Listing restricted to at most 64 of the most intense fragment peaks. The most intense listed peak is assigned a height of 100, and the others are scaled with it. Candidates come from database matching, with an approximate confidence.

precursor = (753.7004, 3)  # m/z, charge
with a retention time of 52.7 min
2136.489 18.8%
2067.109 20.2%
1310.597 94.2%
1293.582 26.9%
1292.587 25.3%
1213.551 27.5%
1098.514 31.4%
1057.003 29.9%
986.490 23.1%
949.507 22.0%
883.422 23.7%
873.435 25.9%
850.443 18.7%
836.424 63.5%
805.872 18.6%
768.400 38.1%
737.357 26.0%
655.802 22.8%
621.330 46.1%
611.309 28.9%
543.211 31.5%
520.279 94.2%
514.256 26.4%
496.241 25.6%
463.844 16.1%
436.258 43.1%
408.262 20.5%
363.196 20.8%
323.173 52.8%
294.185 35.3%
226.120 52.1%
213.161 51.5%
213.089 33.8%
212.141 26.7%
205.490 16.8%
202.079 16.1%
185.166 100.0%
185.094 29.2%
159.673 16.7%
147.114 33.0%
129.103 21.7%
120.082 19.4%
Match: VIADDPPQLPDTNDFTPEFK (0.99)
Elemental formula: C102H151N23O35
Share of listed intensity explained: 80%
Backbone bonds with an ion: 13 of 19
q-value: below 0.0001
Protein: mitogen-activated protein kinase kinase (LOC113494585, A0A7E5VKE0)
Protein positions: 315-334
Taxon: Trichoplusia ni
Neutral mass: 2258.079 Da
Order taken from the database: V1-I2, A3-D5, P7-Q8, T12-N13, P17-E18
Peak assignments: 147.114 y1 +K, 294.185 y2 +F, 520.279 y4 +PE, 621.330 y5 +T, 768.400 y6 +F, 883.422 y7 +D, 1098.514 y9 +TN, 1213.551 y10 +D, 1310.597 y11 +P, 655.802 y11^2+, 873.435 y15^2+, 213.161 b2 +VI, 514.256 b5 +ADD, 611.309 b6 +P, 836.424 b8 +PQ, 949.507 b9 +L, 129.103 y1-18, 1292.587 y11-18, 1293.582 y11-17, 496.241 b5-18, 185.166 a2, 185.094 internal DP-28, 213.089 internal DP, 226.120 internal PQ, 323.173 internal PPQ, 436.258 internal PPQL, 543.211 internal PDTND, 120.082 imm. F

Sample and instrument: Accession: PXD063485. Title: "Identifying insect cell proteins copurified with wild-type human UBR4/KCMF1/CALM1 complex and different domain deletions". Sample: Trichoplusia ni. Enzyme used for proteolysis: trypsin. Which instrument and fragmentation? Orbitrap Exploris 480 and HCD.